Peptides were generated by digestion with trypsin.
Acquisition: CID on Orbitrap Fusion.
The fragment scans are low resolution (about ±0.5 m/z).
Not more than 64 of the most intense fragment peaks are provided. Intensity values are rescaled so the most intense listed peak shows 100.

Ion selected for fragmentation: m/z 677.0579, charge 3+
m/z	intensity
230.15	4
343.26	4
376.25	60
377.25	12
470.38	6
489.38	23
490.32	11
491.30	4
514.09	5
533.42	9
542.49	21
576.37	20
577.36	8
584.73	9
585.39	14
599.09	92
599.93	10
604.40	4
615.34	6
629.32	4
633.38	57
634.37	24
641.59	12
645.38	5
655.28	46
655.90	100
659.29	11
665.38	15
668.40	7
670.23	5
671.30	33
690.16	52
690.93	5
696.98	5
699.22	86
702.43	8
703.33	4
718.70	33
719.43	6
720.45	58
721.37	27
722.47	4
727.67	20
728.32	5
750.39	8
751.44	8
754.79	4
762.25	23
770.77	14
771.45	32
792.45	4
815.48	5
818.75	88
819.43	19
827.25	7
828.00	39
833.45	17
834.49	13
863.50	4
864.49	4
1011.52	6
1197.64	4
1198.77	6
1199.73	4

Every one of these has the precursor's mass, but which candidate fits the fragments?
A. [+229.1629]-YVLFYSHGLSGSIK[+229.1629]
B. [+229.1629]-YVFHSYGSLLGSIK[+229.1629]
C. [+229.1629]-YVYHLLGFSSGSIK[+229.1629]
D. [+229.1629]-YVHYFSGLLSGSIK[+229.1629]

D, which is [+229.1629]-YVHYFSGLLSGSIK[+229.1629].

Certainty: very strong, 99%
Annotated peaks: b8²⁺ at 599.09 | b10²⁺ at 699.22 | y1 at 376.25 | y5 at 720.45 | y4 at 633.38 | b9²⁺ at 655.28 | precursor-H2O³⁺ at 671.30 | y5 13C at 721.37 | y4 13C at 634.37 | y2 at 489.38 | b7²⁺ at 542.49 | y3 at 576.37 | b11²⁺ at 727.67 | y13²⁺ at 819.43 | y6 at 833.45 | b12²⁺ at 770.77 | y1 13C at 377.25 | b7-H2O²⁺ at 533.42 | y3 13C at 577.36 | y5-H2O at 702.43 | y4-H2O at 615.34 | b5²⁺ at 470.38 | y6-H2O at 815.48 | b3 at 629.32 | b4 at 792.45 | y5-H2O 13C at 703.33